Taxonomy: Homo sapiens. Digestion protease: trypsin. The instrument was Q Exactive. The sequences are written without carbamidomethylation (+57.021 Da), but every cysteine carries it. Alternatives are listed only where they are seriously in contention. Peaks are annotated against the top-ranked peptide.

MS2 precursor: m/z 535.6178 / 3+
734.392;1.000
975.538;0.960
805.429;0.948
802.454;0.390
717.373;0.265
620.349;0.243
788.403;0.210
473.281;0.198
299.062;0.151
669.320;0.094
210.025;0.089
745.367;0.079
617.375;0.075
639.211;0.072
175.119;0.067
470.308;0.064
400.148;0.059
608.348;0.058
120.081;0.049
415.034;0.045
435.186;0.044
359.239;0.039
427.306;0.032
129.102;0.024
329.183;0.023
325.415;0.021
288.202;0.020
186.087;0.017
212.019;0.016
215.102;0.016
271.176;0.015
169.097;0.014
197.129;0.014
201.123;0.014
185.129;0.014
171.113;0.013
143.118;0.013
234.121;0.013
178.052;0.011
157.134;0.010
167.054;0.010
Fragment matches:
mz,ion
120.08,immonium F
143.12,int(LG-CO)
157.13,int(AL-CO)
171.11,int(LG)
175.12,y1
185.13,int(AL)
186.09,int(AN)
215.10,b2
271.18,y2-NH3
288.20,y2
329.18,int(SALG)
359.24,y3
473.28,y4
620.35,y5
669.32,b8-H2O
734.39,y6
788.40,y7-NH3
805.43,y7
975.54,y9
Possible peptides:
  VDGSSALGLANFNAIR (0.99)
Modifications: none
Theoretical neutral mass: 1603.8318 Da
Explained intensity: 72%
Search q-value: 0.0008
Protein: Collagen alpha-3(VI) chain (COL6A3, P12111)
Protein positions: 450-465
Organism: Homo sapiens
Termini: one end was not made by the enzyme